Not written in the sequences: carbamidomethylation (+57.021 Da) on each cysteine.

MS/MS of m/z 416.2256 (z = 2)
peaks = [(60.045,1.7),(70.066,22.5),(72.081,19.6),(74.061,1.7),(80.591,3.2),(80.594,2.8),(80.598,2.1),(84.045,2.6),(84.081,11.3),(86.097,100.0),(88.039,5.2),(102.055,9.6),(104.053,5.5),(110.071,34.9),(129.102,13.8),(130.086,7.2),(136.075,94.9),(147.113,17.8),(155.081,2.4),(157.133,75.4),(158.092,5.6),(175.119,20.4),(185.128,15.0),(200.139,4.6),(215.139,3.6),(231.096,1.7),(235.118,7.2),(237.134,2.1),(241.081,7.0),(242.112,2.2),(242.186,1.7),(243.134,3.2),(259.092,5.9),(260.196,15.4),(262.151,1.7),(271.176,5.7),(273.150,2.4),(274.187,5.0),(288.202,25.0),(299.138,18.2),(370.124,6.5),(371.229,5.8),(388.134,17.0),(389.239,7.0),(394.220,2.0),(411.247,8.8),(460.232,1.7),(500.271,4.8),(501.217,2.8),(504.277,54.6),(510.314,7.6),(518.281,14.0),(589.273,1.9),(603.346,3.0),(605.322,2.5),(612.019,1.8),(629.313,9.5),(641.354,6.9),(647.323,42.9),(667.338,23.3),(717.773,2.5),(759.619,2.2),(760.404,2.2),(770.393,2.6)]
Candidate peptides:
1. ALEEEIK - 99%
PTMs: none | Theoretical neutral mass: 830.4385 Da | Mass error: -2.3 ppm | Explained intensity: 49% | From protein: Paramyosin (A0A3Q0KEE5) | Order not fixed by the main ion series: none
Fragment ions: immonium E-H2O = 84.045 | immonium K-NH3 = 84.081 | immonium L/I = 86.097 | immonium E = 102.055 | y1-H2O = 129.102 | y1-NH3 = 130.086 | y1 = 147.113 | a2 = 157.133 | b2 = 185.128 | int LE-CO = 215.139 | int EE-CO = 231.096 | int EE-H2O = 241.081 | y2-H2O = 242.186 | int LE = 243.134 | int EE = 259.092 | y2 = 260.196 | int EEE-H2O = 370.124 | y3-H2O = 371.229 | int EEE = 388.134 | y3 = 389.239 | y4-H2O = 500.271 | int LEEE = 501.217 | y4 = 518.281 | y5-H2O = 629.313 | y5 = 647.323 | y6 = 760.404
Likely also present: HPGSVEMVHVR, 3+, precursor 416.55. Ions: y1 = 175.119 | b2 = 235.118 | y2 = 274.187 | y3 = 411.247 | y4 = 510.314 | y5 = 641.354 | y6 = 770.393

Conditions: Origin (species): Schistosoma mansoni. Sample details: material: esophageal fragment of adult worm; time: adult, 45 days after mouse infection. Digestion: trypsin. Acquisition instrument: Q Exactive HF.